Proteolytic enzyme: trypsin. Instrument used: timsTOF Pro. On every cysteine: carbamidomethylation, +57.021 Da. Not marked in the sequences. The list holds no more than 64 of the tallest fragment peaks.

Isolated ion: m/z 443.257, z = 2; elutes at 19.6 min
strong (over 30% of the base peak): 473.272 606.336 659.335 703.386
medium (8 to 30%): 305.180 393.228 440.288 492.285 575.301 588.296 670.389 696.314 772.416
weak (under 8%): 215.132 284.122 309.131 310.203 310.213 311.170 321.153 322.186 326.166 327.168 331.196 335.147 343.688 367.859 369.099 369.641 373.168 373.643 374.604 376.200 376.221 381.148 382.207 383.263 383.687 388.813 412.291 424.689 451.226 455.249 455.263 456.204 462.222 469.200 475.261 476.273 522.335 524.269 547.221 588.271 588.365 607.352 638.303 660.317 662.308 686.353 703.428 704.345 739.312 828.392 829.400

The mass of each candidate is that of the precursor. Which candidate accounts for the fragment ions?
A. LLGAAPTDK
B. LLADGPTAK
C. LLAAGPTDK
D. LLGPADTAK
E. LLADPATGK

Answer: E, LLADPATGK. b and y ions matched to peaks: 2 for A, 4 for B, 3 for C, 2 for D and 6 for E.

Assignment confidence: confident, 99%
Peak labels: [(473.27, "y5"), (659.34, "y7"), (772.42, "y8"), (588.30, "y6"), (305.18, "y3"), (492.29, "b5-18"), (284.12, "internal-ADP"), (376.22, "y4"), (327.17, "internal-PATG"), (455.26, "y5-18")]